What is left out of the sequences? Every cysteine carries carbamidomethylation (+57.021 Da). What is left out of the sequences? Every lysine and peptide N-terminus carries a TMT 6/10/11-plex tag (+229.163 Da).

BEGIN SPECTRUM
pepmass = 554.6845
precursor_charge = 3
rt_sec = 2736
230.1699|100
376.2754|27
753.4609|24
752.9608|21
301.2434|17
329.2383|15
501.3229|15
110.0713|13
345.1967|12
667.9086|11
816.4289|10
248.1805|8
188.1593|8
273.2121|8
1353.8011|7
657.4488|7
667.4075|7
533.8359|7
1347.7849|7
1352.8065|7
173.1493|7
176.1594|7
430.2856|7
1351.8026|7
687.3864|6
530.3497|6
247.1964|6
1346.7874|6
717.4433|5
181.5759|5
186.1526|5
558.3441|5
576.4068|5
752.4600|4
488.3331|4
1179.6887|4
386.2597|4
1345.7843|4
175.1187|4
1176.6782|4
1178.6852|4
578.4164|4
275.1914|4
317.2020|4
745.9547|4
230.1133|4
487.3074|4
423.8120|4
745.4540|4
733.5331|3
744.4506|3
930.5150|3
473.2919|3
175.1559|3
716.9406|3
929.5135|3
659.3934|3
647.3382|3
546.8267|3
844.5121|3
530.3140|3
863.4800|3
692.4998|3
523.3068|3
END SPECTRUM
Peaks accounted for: 230.1699 = whole tag | 301.2434 = a1 | 329.2383 = b1 | 376.2754 = y1 | 423.8120 = y3++ | 430.2856 = b2 | 488.3331 = y4++ | 530.3497 = a3 | 558.3441 = b3 | 659.3934 = a4 | 667.4075 = y7++ | 667.9086 = y7++ iso1 | 687.3864 = b4 | 733.5331 = y2 | 816.4289 = b5 | 929.5135 = b6 | 930.5150 = b6 iso1
Interpretation: VTQEEIKK [0.99]
Modifications: only the fixed ones
Share of listed intensity explained: 45%
Bond coverage: 7 of 7
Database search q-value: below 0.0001
Residues whose order the peaks leave open: none

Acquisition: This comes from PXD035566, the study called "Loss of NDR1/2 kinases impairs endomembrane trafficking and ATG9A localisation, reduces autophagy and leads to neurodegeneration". organism=Mus musculus. Sample conditions: strain: C57BL/6J background; material: hippocampus; time: postnatal day 20; extract: total proteome (phospho-enrichment flow-through), high-pH reversed-phase fraction; tmt mix: 5 control and 5 Ndr1/2 double knockout hippocampi; fraction: high-pH fraction 4. Proteolysis: trypsin. The instrument in this experiment was Orbitrap Eclipse; ions were fragmented by HCD.